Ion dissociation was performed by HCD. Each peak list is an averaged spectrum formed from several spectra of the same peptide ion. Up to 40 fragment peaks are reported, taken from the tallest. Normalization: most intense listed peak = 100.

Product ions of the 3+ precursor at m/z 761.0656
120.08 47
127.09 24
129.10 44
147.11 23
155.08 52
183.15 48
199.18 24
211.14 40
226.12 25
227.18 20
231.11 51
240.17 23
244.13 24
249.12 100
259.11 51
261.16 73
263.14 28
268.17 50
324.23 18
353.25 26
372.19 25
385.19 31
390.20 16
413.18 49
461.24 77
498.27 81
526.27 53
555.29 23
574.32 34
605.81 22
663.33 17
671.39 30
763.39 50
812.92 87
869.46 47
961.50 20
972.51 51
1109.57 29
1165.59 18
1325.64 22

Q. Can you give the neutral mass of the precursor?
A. Multiplying (m/z − 1.00728) by 3 gives a neutral mass of 2280.175 Da.

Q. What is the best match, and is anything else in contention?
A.
1. EFGPLIVSIDTHGNNLIAENK (very high, 99%)

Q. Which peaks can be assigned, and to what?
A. 120.08 = immonium F, 127.09 = int(GP-CO), 129.10 = y1-H2O, 147.11 = y1, 155.08 = int(GP), 183.15 = int(PL-CO), 199.18 = int(LI-CO), 211.14 = int(PL), 227.18 = int(LI), 244.13 = y2-NH3, 249.12 = a2, 259.11 = b2-H2O, 261.16 = y2, 268.17 = int(GPL), 324.23 = int(PLI), 372.19 = y3-H2O, 390.20 = y3, 413.18 = b4-H2O, 461.24 = y4, 526.27 = b5-H2O, 555.29 = y10 2+, 574.32 = y5, 605.81 = y11 2+, 663.33 = y12 2+, 763.39 = y14 2+, 812.92 = y15 2+, 869.46 = y16 2+, 972.51 = y9, 1109.57 = y10, 1325.64 = y12

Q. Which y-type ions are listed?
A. y1, y2, y3, y4, y5, y9, y10, y11, y12, y14, y15 and y16.

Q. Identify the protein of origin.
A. L(+)-tartrate dehydratase subunit beta (ttdB, P0AC35), residues 159 to 179.